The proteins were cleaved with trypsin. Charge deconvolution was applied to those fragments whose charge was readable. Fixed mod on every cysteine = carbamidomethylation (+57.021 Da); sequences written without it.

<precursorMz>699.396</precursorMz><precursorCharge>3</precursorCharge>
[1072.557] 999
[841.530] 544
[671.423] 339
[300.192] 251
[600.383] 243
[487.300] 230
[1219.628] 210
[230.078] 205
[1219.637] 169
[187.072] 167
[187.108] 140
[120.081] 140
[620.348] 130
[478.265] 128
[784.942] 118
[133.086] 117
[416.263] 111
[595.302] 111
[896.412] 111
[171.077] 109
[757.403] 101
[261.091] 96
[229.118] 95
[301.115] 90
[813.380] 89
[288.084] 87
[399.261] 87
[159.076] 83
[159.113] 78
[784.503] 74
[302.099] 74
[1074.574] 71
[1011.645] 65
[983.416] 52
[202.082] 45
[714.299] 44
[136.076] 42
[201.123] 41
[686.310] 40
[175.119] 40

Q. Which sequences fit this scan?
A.
#1 SVIVEPTSGNTGIGLALAAAVR - confident, 99%

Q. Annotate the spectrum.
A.
* 159.11 = a_2
* 175.12 = y_1
* 187.11 = b_2
* 300.19 = b_3
* 399.26 = b_4
* 416.26 = y_4
* 487.30 = y_5
* 600.38 = y_6
* 671.42 = y_7
* 784.50 = y_8
* 784.94 = y_17++
* 841.53 = y_9
* 1011.65 = y_11

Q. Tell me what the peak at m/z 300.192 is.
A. Peak at m/z 300.192, assigned b_3: the first 3 residues (SVI), charge 1+.

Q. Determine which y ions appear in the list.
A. y1, y4, y5, y6, y7, y8, y9, y11 and y17.

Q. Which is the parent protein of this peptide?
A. Cystathionine beta-synthase (LOC113504890, A0A7E5WSQ6, Trichoplusia ni), residues 101 to 122.

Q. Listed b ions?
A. b2, b3 and b4.